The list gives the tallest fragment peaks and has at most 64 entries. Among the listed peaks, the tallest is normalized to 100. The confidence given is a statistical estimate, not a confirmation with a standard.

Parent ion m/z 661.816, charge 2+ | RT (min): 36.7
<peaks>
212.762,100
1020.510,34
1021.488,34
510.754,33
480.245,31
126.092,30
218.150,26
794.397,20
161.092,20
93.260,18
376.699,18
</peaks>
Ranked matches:
- TSNPENTVFDAK: fairly confident
Modifications: none
Share of listed intensity explained: 45%
Backbone bonds with an ion: 4 of 11
Protein's organism: Homo sapiens
Neutral mass: 1321.617 Da
Peptide ends: one end was not made by the enzyme
Fragment annotation:
* 161.092 = a2
* 218.150 = y2
* 480.245 = y4
* 510.754 = y9++
* 794.397 = y7
* 1020.510 = y9

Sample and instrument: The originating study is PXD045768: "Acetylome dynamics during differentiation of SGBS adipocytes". The origin of the sample is Homo sapiens. Sample details: strain: SGBS; material: differentiating adipocytes (cells); treatment: adipogenic differentiation; extract: acetyl-lysine immunoaffinity enriched peptides. The protein sample was treated with trypsin for digestion. Analysis was carried out on Q Exactive HF.